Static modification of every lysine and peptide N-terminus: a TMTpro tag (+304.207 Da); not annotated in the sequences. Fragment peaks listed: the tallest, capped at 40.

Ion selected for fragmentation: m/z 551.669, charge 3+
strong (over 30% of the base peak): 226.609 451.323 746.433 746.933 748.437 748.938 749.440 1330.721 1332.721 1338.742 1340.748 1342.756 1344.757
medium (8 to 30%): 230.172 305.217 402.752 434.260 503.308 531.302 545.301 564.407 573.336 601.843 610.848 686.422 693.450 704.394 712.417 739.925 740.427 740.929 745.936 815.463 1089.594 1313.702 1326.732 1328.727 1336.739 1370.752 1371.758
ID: ERLEQELK
Posterior probability: 99%
PTMs: only the fixed ones
Monoisotopic mass: 1651.9754 Da
Explained intensity: 19%
Backbone bonds with an ion: 4 of 7
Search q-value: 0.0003
Protein: Exocyst complex component 4 (Exoc4, O35382)
Location: 302-309
Species: Mus musculus
Precursor neutral mass: 1651.985 Da
Residues the ladder does not order: R2-Q5
Interpreted peaks: {"451.323": "y1", "564.407": "y2", "693.450": "y3", "434.260": "b1", "1089.594": "b6", "545.301": "b6 2+", "601.843": "b7 2+", "573.336": "b2-NH3", "686.422": "b3-NH3", "815.463": "b4-NH3", "305.217": "tag ion"}

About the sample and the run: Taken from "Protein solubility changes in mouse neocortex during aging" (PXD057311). The specimen is from Mus musculus. The study examines how protein solubility changes in mouse neocortex during aging, profiling the insoluble proteome (insolubilome) as a readout of proteostasis. Neocortex tissue fractions from mice of different ages were labelled with 18-plex TMT, pooled and fractionated, so every run contains all conditions. Sample conditions: run type: fraction series; material: neocortex; fraction: basic pH fraction 54. Digest: trypsin. Spectra were recorded on Orbitrap Exploris 480 using HCD fragmentation.